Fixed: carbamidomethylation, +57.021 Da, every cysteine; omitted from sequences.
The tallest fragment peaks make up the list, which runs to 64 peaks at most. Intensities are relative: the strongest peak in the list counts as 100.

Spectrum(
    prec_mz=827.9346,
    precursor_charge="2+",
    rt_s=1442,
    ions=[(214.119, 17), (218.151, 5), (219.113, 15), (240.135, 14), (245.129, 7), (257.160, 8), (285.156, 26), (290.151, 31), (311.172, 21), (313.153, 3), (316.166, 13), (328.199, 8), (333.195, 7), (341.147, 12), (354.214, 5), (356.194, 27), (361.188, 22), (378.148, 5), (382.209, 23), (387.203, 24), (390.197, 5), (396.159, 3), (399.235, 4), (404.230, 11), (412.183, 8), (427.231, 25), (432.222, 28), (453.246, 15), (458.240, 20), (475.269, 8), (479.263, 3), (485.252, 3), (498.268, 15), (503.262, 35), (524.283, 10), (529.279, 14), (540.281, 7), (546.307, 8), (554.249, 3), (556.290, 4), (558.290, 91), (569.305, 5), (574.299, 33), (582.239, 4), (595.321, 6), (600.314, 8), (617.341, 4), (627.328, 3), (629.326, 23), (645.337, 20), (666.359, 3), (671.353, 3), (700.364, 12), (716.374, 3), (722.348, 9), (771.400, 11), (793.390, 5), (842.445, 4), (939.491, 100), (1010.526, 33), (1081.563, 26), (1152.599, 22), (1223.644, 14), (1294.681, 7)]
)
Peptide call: FAAAAAAAAPAAAAPAGDAK, almost certain, 99%
PTMs: none | Elemental formula: C73H115N21O23 | Matched intensity: 74% | Bond coverage: 15 of 19 | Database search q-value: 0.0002 | Source protein: 60S acidic ribosomal protein P0 (RpP0, A0A3G1T1B4) | Protein positions: 275-294 | Taxon: Galleria mellonella | Precursor neutral mass: 1653.855 Da
Assignments:
- 214.119: int AAA
- 218.151: y2
- 219.113: b2
- 240.135: int AAP
- 285.156: int AAAA
- 290.151: b3
- 311.172: int AAAP
- 333.195: a4
- 341.147: int PAGD
- 361.188: b4
- 382.209: int PAAAA
- 390.197: y4
- 404.230: a5
- 412.183: int PAGDA
- 432.222: b5
- 475.269: a6
- 479.263: int PAAAAP
- 485.252: b6-H2O
- 503.262: b6
- 540.281: y6-H2O
- 546.307: a7
- 556.290: b7-H2O
- 558.290: y6
- 574.299: b7
- 617.341: a8
- 627.328: b8-H2O
- 629.326: y7
- 645.337: b8
- 700.364: y8
- 716.374: b9
- 771.400: y9
- 842.445: y10
- 939.491: y11
- 1010.526: y12
- 1081.563: y13
- 1152.599: y14
- 1223.644: y15
- 1294.681: y16

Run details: Sampled organism(s): Galleria mellonella. The digestion used trypsin. Note that the instrument was Q Exactive HF.